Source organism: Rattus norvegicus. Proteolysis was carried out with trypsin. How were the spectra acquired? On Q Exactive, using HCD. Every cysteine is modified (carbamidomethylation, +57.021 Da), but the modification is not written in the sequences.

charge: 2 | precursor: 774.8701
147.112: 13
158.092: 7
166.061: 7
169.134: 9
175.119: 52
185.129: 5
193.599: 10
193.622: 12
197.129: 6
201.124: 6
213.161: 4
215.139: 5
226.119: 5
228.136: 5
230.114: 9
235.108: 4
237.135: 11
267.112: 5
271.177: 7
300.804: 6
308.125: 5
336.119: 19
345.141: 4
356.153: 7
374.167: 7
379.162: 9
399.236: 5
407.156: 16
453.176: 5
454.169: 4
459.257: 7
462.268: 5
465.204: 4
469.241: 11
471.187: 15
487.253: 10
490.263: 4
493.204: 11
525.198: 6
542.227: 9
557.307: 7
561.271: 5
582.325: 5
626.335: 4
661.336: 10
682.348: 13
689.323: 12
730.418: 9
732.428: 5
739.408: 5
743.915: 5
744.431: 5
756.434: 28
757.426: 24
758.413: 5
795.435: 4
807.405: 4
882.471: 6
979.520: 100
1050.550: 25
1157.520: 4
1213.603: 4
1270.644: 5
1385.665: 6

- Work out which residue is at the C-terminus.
  The residue is arginine (R).

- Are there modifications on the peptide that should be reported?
  Yes, modified as follows: deamidation on N2.

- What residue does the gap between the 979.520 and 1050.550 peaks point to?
  Subtraction gives 71.030, which matches the residue mass of alanine (A) (71.037).

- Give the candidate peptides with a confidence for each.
  YN(deam)GYAPSIGYLSSR
Confidence in the match: 0.99

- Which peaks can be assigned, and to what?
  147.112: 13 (?)
158.092: 7 (y1-NH3)
166.061: 7 (?)
169.134: 9 (?)
175.119: 52 (y1)
185.129: 5 (?)
193.599: 10 (?)
193.622: 12 (?)
197.129: 6 (?)
201.124: 6 (?)
213.161: 4 (?)
215.139: 5 (?)
226.119: 5 (?)
228.136: 5 (?)
230.114: 9 (?)
235.108: 4 (?)
237.135: 11 (?)
267.112: 5 (?)
271.177: 7 (?)
300.804: 6 (?)
308.125: 5 (a3)
336.119: 19 (b3)
345.141: 4 (?)
356.153: 7 (?)
374.167: 7 (?)
379.162: 9 (?)
399.236: 5 (?)
407.156: 16 (internal N(deam)GYA)
453.176: 5 (?)
454.169: 4 (?)
459.257: 7 (?)
462.268: 5 (y4)
465.204: 4 (?)
469.241: 11 (?)
471.187: 15 (?)
487.253: 10 (?)
490.263: 4 (y9²⁺)
493.204: 11 (?)
525.198: 6 (?)
542.227: 9 (?)
557.307: 7 (?)
561.271: 5 (?)
582.325: 5 (?)
626.335: 4 (?)
661.336: 10 (?)
682.348: 13 (y6)
689.323: 12 (?)
730.418: 9 (?)
732.428: 5 (?)
739.408: 5 (?)
743.915: 5 (?)
744.431: 5 (?)
756.434: 28 (?)
757.426: 24 (?)
758.413: 5 (?)
795.435: 4 (y7)
807.405: 4 (?)
882.471: 6 (y8)
979.520: 100 (y9)
1050.550: 25 (y10)
1157.520: 4 (?)
1213.603: 4 (y11)
1270.644: 5 (y12)
1385.665: 6 (y13)

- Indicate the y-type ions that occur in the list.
  y1, y4, y6, y7, y8, y9, y10, y11, y12 and y13.

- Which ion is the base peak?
  The ion observed at m/z 979.520 is y9. It represents the last 9 residues (PSIGYLSSR), charge 1+.

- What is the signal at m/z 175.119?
  Ion y1 is the peak at m/z 175.119: the last residue (R), charge 1+.

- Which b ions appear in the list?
  b3.